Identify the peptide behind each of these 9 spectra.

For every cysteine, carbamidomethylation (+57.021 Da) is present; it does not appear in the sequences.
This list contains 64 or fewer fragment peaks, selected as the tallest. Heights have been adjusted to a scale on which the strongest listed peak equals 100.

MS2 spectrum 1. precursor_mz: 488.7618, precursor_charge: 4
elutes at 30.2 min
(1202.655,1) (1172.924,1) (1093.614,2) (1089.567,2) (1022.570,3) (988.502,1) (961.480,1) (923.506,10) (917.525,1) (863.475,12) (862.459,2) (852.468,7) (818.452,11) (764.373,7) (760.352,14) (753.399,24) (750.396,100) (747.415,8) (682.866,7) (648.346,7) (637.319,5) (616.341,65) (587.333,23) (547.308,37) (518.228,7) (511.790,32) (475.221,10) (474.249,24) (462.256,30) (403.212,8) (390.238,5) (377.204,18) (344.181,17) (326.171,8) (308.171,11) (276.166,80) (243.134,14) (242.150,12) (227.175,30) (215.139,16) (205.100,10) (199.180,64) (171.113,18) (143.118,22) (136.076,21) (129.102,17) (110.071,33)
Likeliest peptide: IETMLGDVAVAVHPKDTR (confidence 99%)
PTMs: none
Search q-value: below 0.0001
Residues whose order the peaks leave open: I1-E2, G6-D7, P14-D16, T17-R18
Interpreted peaks: {"y2": 276.166, "y5": 616.341, "y10++": 547.308, "H immonium": 110.071, "y9++": 511.790, "y8++": 462.256, "y6": 753.399, "int. LG-CO": 143.118, "y6++": 377.204, "int. LG": 171.113, "b3": 344.181, "a2": 215.139, "b7": 760.352, "b2": 243.134, "int. AVA": 242.150, "int. AVH": 308.171, "y8": 923.506, "b4": 475.221, "b3-H2O": 326.171, "y13++": 682.866, "y7": 852.468, "y9": 1022.570, "y10": 1093.614}

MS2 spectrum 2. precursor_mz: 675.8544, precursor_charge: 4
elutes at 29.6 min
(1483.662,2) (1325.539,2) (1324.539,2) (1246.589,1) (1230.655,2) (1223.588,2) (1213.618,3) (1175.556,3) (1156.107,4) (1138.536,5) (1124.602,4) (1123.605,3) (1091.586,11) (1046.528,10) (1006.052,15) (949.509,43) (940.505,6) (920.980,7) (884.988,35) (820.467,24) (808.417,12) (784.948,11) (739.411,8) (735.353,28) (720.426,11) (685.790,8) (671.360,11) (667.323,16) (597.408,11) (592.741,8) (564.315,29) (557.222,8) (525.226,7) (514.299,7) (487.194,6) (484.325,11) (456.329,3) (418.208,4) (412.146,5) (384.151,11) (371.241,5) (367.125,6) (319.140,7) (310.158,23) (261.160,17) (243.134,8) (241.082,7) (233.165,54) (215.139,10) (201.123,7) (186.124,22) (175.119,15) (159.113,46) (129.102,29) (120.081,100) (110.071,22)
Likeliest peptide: FLEEGNLEEAEIQKQRIEQLQR (confidence 90%)
PTMs: none
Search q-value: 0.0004
Residues whose order the peaks leave open: F1-L2, G5-N6, I12-Q21
Interpreted peaks: {"F immonium": 120.081, "a2": 233.165, "y15++": 949.509, "y14++": 884.988, "y13++": 820.467, "b2": 261.160, "y1": 175.119, "y16++": 1006.052, "y18++": 1091.586, "y12++": 784.948, "y11++": 720.426, "int. LE-CO": 215.139, "int. LE": 243.134, "y15-H2O++": 940.505, "y19++": 1156.107}

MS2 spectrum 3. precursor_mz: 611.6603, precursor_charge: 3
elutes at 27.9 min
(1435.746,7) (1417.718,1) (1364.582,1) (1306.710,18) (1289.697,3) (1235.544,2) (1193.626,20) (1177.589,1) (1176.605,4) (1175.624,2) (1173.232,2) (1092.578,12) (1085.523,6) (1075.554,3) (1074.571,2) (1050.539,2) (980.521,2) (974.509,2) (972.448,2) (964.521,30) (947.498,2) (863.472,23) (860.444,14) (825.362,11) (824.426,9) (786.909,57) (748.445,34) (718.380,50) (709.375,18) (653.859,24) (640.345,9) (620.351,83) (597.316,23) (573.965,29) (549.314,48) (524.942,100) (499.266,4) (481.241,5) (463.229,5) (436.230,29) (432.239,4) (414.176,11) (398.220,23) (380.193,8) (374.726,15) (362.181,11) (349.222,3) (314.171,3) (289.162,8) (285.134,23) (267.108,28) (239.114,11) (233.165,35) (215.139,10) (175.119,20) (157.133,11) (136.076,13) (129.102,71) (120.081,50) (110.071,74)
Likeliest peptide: IFHELTQTDKALFNR (confidence 99%)
PTMs: none
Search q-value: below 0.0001
Residues whose order the peaks leave open: none
Interpreted peaks: {"y13+++": 524.942, "y5": 620.351, "H immonium": 110.071, "y13++": 786.909, "F immonium": 120.081, "y12++": 718.380, "y4": 549.314, "a2": 233.165, "y6": 748.445, "y8": 964.521, "y14+++": 573.965, "y3": 436.230, "int. HE": 267.108, "y11++": 653.859, "int. FH": 285.134, "y7": 863.472, "b3": 398.220, "y10++": 597.316, "y1": 175.119, "y10": 1193.626, "y12-H2O++": 709.375, "y11": 1306.710, "y6++": 374.726, "y14++": 860.444, "y9": 1092.578, "int. FHE": 414.176, "int. HEL-H2O": 362.181, "int. HE-CO": 239.114, "int. LT": 215.139, "b5": 640.345, "y2": 289.162, "int. HEL": 380.193, "y12": 1435.746, "b9": 1085.523, "int. HELT": 481.241, "y7++": 432.239, "y10-NH3": 1176.605, "y9-NH3": 1075.554, "y8-NH3": 947.498, "y10-H2O": 1175.624, "y9-H2O": 1074.571}

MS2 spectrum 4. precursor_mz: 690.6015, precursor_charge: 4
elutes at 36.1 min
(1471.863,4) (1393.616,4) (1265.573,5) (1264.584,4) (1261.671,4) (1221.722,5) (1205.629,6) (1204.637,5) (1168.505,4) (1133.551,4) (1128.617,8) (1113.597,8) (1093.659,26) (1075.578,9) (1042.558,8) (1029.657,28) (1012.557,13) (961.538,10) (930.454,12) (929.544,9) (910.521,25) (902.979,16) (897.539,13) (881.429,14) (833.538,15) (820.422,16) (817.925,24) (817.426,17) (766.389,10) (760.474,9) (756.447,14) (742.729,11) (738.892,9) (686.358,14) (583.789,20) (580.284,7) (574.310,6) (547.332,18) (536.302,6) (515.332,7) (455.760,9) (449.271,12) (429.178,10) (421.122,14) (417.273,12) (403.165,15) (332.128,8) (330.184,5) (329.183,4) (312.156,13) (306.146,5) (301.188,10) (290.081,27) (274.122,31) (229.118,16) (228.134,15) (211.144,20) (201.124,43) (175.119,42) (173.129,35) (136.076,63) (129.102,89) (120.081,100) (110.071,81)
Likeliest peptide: ICEMAAYFTHSNLQPVHM[+15.9949]ILVLR (confidence 90%)
PTMs: oxidation on M18
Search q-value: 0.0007
Residues whose order the peaks leave open: I1-C2, Y7-L13, P15-V16, M18-L22
Interpreted peaks: {"F immonium": 120.081, "H immonium": 110.071, "Y immonium": 136.076, "y1": 175.119, "b2": 274.122, "y9-CH4SO": 1029.657, "int. CE": 290.081, "y9": 1093.659, "y9++": 547.332, "y7-CH4SO": 833.538, "int. NL": 228.134, "b3": 403.165, "int. CEM": 421.122, "y7": 897.539, "y7-CH4SO++": 417.273, "y7++": 449.271, "y19+++": 742.729, "y6": 760.474, "int. EMA": 332.128, "y17++": 1042.558, "y19++": 1113.597, "y9-CH4SO++": 515.332, "y10": 1221.722, "int. AAY": 306.146}

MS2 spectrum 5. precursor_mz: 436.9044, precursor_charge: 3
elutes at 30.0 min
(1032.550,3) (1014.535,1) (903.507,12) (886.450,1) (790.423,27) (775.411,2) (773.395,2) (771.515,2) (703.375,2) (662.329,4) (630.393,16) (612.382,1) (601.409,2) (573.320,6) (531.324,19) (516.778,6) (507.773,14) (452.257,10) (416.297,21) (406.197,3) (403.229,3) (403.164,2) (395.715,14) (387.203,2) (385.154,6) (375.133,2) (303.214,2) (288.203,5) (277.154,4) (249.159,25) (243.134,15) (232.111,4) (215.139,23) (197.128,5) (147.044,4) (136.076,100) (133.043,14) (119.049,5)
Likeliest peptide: YLELCVDLRK (confidence 99%)
PTMs: only the fixed ones
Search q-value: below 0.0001
Residues whose order the peaks leave open: R9-K10
Interpreted peaks: {"Y immonium": 136.076, "y6": 790.423, "a2": 249.159, "int. LE-CO": 215.139, "y3": 416.297, "y4": 531.324, "y5": 630.393, "int. LE": 243.134, "y6++": 395.715, "C(cam) immonium": 133.043, "y8-H2O++": 507.773, "y7": 903.507, "y7++": 452.257, "int. ELC-H2O": 385.154, "y8++": 516.778, "y9++": 573.320, "b2": 277.154, "y8": 1032.550, "b3": 406.197, "y2": 303.214, "int. ELC": 403.164, "y6-NH3++": 387.203, "int. CVD": 375.133, "y6-NH3": 773.395, "y8-H2O": 1014.535, "y5-H2O": 612.382}

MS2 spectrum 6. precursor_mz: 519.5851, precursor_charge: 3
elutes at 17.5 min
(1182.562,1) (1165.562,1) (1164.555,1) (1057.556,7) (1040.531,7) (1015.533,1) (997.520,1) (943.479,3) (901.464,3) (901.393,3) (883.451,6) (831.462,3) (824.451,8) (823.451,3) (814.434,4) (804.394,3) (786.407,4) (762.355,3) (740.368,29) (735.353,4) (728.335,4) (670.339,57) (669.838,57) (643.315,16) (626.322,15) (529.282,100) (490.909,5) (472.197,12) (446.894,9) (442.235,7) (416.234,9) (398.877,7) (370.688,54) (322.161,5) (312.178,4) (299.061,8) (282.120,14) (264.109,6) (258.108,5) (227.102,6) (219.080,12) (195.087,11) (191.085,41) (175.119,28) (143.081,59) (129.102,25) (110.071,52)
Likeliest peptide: SMSGHPEAAQMVRR (confidence 90%)
PTMs: none
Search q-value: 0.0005
Residues whose order the peaks leave open: G4-H5, P6-E7, A8-R13
Interpreted peaks: {"y9++": 529.282, "int. AA": 143.081, "y12++ isotope": 670.339, "y12++": 669.838, "H immonium": 110.071, "a2": 191.085, "y1": 175.119, "y11++": 626.322, "int. SGH": 282.120, "b2": 219.080, "int. GH": 195.087, "y7++": 416.234, "y12+++": 446.894, "y9-NH3": 1040.531, "y9": 1057.556, "int. PE": 227.102, "int. SGH-H2O": 264.109, "y7-NH3": 814.434, "y13++": 735.353, "y7": 831.462, "y8-NH3": 943.479}

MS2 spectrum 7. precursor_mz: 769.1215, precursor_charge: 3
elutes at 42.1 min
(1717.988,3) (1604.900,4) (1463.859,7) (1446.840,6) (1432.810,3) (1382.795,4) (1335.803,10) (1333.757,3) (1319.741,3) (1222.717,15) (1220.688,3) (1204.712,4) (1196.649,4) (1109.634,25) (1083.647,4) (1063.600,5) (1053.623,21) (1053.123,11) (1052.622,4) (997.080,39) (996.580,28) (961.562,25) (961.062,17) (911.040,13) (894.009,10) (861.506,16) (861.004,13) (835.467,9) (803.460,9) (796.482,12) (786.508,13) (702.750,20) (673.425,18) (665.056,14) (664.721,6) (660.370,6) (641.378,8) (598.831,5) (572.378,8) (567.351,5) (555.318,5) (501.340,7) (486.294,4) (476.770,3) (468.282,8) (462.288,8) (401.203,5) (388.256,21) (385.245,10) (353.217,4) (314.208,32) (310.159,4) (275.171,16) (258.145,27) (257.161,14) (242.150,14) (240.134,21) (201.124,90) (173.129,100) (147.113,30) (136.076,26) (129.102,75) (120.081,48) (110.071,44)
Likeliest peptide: SLIATVEKQLLGEHLTAILQK (confidence 99%)
PTMs: none
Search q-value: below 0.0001
Residues whose order the peaks leave open: S1-L2, G12-E13
Interpreted peaks: {"a2": 173.129, "b2": 201.124, "y1-H2O": 129.102, "H immonium": 110.071, "y18++ isotope": 997.080, "b3": 314.208, "y1": 147.113, "y18++": 996.580, "y2-NH3": 258.145, "y17++ isotope": 961.562, "y10": 1109.634, "y3": 388.256, "y19++ isotope": 1053.623, "y6": 673.425, "y17++": 961.062, "y15++ isotope": 861.506, "y2": 275.171, "y11": 1222.717, "y2-H2O": 257.161, "y18+++ isotope": 665.056, "int. QL": 242.150, "y7": 786.508, "y15++": 861.004, "y14++": 796.482, "y19++": 1053.123, "b4": 385.245, "b17-H2O++": 894.009, "y12": 1335.803, "y8++": 462.288, "b5-H2O": 468.282, "y5": 572.378, "y13": 1463.859, "y4": 501.340, "y18+++": 664.721, "y13-NH3": 1446.840, "int. ATVE": 401.203, "y10++": 555.318, "b6-H2O": 567.351, "b5": 486.294, "b10": 1083.647, "b13": 1382.795, "y11-H2O": 1204.712}

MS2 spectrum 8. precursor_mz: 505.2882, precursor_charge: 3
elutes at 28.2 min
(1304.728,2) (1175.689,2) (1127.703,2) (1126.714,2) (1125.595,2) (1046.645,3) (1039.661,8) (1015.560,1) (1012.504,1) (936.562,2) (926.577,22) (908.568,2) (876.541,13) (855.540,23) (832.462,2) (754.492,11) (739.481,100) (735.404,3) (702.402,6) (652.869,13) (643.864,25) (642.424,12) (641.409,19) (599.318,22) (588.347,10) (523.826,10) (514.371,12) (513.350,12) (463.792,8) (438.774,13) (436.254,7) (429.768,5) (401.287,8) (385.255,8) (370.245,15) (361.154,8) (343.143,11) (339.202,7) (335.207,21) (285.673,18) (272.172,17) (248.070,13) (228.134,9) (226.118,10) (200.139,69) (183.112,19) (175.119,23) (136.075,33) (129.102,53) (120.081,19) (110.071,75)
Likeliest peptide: NICSLATIQKIPR (confidence 99%)
PTMs: only the fixed ones
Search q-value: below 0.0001
Residues whose order the peaks leave open: N1-I2, C3-S4
Interpreted peaks: {"a2": 200.139, "y11++": 643.864, "y7": 855.540, "y1": 175.119, "y8": 926.577, "y5": 641.409, "y2": 272.172, "int. IQK": 370.245, "y4": 513.350, "y6": 754.492, "int. ICS-H2O": 343.143, "b2": 228.134, "int. ICS": 361.154, "y3": 385.255, "y9": 1039.661, "y8++": 463.792, "y8-H2O": 908.568}

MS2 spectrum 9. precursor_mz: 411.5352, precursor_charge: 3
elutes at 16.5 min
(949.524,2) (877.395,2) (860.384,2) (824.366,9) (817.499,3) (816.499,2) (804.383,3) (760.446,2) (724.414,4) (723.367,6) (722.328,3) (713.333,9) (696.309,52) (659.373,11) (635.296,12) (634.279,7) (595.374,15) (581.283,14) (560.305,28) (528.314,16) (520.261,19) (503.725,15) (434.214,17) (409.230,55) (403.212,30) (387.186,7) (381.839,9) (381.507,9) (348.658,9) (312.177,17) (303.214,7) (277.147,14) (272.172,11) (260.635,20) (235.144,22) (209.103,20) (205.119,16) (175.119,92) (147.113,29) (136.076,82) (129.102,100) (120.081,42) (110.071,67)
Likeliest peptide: YRNFDQPHR (confidence 99%)
PTMs: none
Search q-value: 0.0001
Residues whose order the peaks leave open: Y1-N3
Interpreted peaks: {"y1": 175.119, "Y immonium": 136.076, "H immonium": 110.071, "y3": 409.230, "b5": 696.309, "F immonium": 120.081, "y4-NH3++": 260.635, "y4-NH3": 520.261, "y2": 312.177, "b3": 434.214, "y3++": 205.119, "b4": 581.283, "b5++": 348.658, "b6": 824.366}

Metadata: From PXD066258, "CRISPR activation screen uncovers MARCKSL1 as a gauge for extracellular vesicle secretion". The sample was obtained from Homo sapiens. TurboID streptavidin pull-down gel bands; reduction, alkylation, in-gel trypsin digestion. Cleavage enzyme: trypsin. Fragmentation: HCD.